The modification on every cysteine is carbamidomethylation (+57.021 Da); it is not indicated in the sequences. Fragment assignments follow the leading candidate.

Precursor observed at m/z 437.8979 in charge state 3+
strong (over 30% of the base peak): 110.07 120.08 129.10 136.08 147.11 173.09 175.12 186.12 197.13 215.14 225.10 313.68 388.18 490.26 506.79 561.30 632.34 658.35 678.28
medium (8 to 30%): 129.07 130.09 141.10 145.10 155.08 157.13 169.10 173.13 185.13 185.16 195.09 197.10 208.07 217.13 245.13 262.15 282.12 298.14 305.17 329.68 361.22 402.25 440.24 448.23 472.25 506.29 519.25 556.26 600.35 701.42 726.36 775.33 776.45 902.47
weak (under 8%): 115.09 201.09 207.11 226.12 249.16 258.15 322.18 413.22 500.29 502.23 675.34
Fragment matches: y6 658.35; Imm-F 120.08; y5 561.30; b2 225.10; y1 175.12; Imm-H 110.07; y4 490.26; y2 262.15; y6^2 329.68; y3 361.22; y2-NH3 245.13; y8 902.47; internal-PAE 298.14; y4-H2O 472.25; b3 282.12; a2 197.10; internal-PFPA 413.22
Putative peptide: SHGKPFPAEVSR [almost certain]
Mods: none
Molecular formula: C58H90N18O17
Calculated monoisotopic mass: 1310.6731 Da
Explained intensity: 38%
Taxon: Solanum lycopersicum
Neutral mass: 1310.672 Da
Cleavage: one end was not made by the enzyme
Order not shown by the fragments: S1-H2, P5-F6

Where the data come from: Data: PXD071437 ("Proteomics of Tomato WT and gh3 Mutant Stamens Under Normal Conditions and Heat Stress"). Taxonomy: Solanum lycopersicum. Protein cleavage by trypsin. MS/MS acquired on Q Exactive.